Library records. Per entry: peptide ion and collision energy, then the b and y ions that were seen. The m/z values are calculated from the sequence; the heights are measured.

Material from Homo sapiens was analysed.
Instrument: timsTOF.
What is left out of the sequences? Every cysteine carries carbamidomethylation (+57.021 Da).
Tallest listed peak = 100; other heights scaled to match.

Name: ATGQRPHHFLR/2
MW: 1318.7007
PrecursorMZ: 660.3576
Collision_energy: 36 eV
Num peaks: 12
175.119 44 y1
435.271 17 y3
514.273 43 b5
572.330 100 y4
611.326 60 b6
709.389 39 y5
748.385 43 b7
806.442 40 y6
885.444 86 b8
1032.512 59 b9
1145.596 46 b10
1147.623 33 y9

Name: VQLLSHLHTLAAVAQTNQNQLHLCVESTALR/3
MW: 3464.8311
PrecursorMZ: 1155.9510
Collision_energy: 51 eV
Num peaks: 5
541.334 99 b5
713.877 100 y12^2+
775.431 60 y7
1048.546 51 y9
1185.604 79 y10

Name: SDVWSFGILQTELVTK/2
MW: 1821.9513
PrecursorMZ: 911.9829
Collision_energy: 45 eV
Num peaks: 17
302.135 42 b3
347.229 37 y3
460.313 24 y4
488.214 65 b4
575.246 35 b5
589.356 39 y5
690.403 47 y6
722.314 41 b6
779.336 29 b7
818.462 100 y7
892.420 60 b8
931.546 34 y8
1005.504 21 b9
1044.630 22 y9
1101.651 31 y10
1335.752 27 y12
1521.831 8 y13

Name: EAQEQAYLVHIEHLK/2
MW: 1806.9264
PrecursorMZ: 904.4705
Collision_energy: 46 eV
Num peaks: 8
397.256 96 y3
458.188 100 b4
526.298 26 y4
657.284 67 b6
776.441 85 y6
988.594 67 y8
1151.657 42 y9
1282.643 22 b11

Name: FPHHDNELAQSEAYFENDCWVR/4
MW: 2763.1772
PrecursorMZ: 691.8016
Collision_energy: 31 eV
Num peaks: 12
460.267 41 y3
595.273 63 b10^2+
620.297 12 y4
738.829 100 b13^2+
820.360 48 b14^2+
849.367 43 y6
877.359 69 b7
893.895 79 b15^2+
958.416 47 b16^2+
978.410 51 y7
1061.480 38 b9
1072.951 55 b18^2+

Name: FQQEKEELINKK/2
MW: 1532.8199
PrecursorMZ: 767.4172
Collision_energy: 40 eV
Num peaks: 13
276.134 48 b2
389.251 100 y3
404.193 76 b3
502.335 74 y4
533.235 56 b4
615.419 41 y5
744.461 66 y6
790.373 39 b6
873.504 54 y7
919.416 29 b7
1001.599 69 y8
1032.500 50 b8
1130.642 44 y9

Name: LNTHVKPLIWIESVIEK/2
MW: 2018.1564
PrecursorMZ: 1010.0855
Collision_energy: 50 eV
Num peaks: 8
389.239 51 y3
466.241 77 b4
565.309 95 b5
693.404 45 b6
1016.625 48 b9
1202.704 62 b10
1229.714 100 y10
1326.767 51 y11

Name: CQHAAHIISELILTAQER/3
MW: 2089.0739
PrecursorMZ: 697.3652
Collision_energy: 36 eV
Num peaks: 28
289.096 23 b2
353.148 34 b6^2+
409.690 39 b7^2+
426.155 4 b3
432.220 37 y3
466.232 41 b8^2+
497.193 16 b4
503.257 47 y4
509.748 67 b9^2+
568.230 23 b5
574.269 50 b10^2+
604.305 100 y5
630.811 43 b11^2+
636.862 32 y11^2+
687.353 30 b12^2+
705.289 71 b6
717.389 98 y6
818.373 30 b7
830.473 77 y7
901.500 41 y16^2+
931.457 43 b8
943.557 26 y8
1072.600 13 y9
1147.531 9 b10
1159.632 88 y10
1260.615 14 b11
1272.716 4 y11
1373.699 18 b12

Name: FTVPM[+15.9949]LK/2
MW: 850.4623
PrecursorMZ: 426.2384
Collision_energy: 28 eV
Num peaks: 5
260.197 57 y2
407.232 100 y3
504.285 82 y4
603.353 62 y5
704.401 95 y6

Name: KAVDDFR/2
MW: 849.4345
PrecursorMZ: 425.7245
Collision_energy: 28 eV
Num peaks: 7
322.187 60 y2
437.214 50 y3
529.262 35 b5
552.241 20 y4
651.310 51 y5
676.330 9 b6
722.347 100 y6

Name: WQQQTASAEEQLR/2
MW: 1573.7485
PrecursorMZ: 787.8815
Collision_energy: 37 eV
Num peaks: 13
315.145 30 b2
416.262 38 y3
545.304 59 y4
571.262 97 b4
672.310 38 b5
674.347 55 y5
745.384 61 y6
832.416 26 y7
903.453 32 y8
1004.501 100 y9
1132.559 65 y10
1260.618 22 y11
1400.644 14 b12